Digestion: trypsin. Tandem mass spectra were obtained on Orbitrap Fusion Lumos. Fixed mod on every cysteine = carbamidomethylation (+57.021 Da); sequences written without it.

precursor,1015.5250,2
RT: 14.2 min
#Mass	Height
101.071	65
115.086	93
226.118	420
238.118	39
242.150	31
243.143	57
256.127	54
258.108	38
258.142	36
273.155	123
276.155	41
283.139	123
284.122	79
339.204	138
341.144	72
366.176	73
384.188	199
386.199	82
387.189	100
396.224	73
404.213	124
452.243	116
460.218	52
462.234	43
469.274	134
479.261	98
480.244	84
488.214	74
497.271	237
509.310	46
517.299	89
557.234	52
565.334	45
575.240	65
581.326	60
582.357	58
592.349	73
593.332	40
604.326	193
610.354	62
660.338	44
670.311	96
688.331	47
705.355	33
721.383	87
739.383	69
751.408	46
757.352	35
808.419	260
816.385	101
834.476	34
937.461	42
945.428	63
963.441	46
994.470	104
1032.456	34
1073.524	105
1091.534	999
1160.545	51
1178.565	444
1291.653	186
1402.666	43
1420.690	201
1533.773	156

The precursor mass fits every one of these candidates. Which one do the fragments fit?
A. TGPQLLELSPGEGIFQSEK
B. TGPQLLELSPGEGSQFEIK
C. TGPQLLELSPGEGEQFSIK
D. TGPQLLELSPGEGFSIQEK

The answer is D.

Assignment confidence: 0.99
Assigned peaks: 276.155 is y(2) | 404.213 is y(3) | 517.299 is y(4) | 604.326 is y(5) | 808.419 is y(7) | 937.461 is y(8) | 994.470 is y(9) | 1091.534 is y(10) | 1178.565 is y(11) | 1291.653 is y(12) | 1420.690 is y(13) | 1533.773 is y(14) | 256.127 is b(3) | 384.188 is b(4) | 497.271 is b(5) | 610.354 is b(6) | 258.142 is y(2)-18 | 386.199 is y(3)-18 | 387.189 is y(3)-17 | 1073.524 is y(10)-18 | 1160.545 is y(11)-18 | 1402.666 is y(13)-18 | 238.118 is b(3)-18 | 366.176 is b(4)-18 | 479.261 is b(5)-18 | 480.244 is b(5)-17 | 592.349 is b(6)-18 | 593.332 is b(6)-17 | 721.383 is b(7)-18 | 834.476 is b(8)-18 | 469.274 is a(5) | 582.357 is a(6) | 226.118 is internal PQ | 242.150 is internal QL | 258.108 is internal QE | 283.139 is internal GPQ | 284.122 is internal PGE | 339.204 is internal PQL | 341.144 is internal PGEG | 396.224 is internal GPQL | 488.214 is internal PGEGF | 581.326 is internal PQLLE | 101.071 is imm Q